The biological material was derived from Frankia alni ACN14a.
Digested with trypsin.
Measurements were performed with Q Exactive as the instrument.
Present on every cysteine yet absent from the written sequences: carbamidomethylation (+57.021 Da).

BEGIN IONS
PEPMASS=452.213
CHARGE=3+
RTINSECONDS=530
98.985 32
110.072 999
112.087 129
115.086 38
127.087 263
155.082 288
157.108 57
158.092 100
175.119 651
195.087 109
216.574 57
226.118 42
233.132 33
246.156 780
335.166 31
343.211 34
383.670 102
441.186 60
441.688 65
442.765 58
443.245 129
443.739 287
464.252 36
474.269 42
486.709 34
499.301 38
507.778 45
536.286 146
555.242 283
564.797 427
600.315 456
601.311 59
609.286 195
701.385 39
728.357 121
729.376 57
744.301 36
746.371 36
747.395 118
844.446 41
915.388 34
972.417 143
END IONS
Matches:
1. HGYRHDDLDAR - almost certain
PTMs: none
Elemental formula: C56H83N21O19
Theoretical neutral mass: 1353.6174 Da
Intensity explained: 53%
Bonds covered: 6 of 10
Species: Frankia alni
Measured neutral mass: 1353.617 Da
Ion assignments: [(175.119, "y1"), (246.156, "y2"), (474.269, "y4"), (609.286, "y10^2"), (195.087, "b2"), (383.670, "b6^2"), (441.186, "b7^2"), (555.242, "b9^2"), (157.108, "y1-H2O"), (158.092, "y1-NH3"), (110.072, "Imm-H"), (112.087, "Imm-R-NH3"), (441.688, "b7^2 M+1")]